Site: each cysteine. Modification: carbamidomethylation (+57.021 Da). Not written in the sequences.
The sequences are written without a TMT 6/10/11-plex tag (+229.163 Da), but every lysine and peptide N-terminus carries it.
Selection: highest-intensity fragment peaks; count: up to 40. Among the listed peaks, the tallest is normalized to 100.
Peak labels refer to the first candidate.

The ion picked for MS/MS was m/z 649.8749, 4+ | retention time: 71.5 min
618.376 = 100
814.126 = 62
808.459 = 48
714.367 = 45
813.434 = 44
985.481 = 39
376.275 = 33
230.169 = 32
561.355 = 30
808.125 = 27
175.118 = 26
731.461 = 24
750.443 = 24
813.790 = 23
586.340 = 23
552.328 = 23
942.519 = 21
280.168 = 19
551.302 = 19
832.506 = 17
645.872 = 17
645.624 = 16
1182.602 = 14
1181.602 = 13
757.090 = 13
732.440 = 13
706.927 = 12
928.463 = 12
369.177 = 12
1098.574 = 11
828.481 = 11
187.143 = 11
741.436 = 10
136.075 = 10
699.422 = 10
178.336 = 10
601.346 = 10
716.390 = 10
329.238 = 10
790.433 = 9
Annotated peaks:
- 175.118: y1
- 280.168: y4²⁺
- 552.328: y12³⁺
- 329.238: b1
- 586.340: b3
- 699.422: b4
- 706.927: b8²⁺
- 750.443: b9²⁺
- 808.125: b17³⁺
- 741.436: b9-H2O²⁺
- 645.624: prec-NH3⁴⁺
- 601.346: int(QDK)
- 230.169: whole tag
- 645.872: prec-NH3⁴⁺ 13C
- 808.459: b17³⁺ 13C
Proposed peptide: VQELQDKLSPLAQELRDR (90%)
Mods: only the fixed ones | Chemical formula: C107[13C]8H196N30[15N]2O35 | Theoretical neutral mass: 2595.4750 Da | Error: -1.7 ppm | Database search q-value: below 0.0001 | Source protein: Apolipoprotein A-I (APOA1, P15497)

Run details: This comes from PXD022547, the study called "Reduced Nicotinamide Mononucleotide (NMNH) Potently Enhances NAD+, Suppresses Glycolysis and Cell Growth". The sample was taken from Homo sapiens. The sample: material: cultured cells. For digestion, trypsin was used. Precursors were fragmented using HCD; instrument: Orbitrap Fusion Lumos.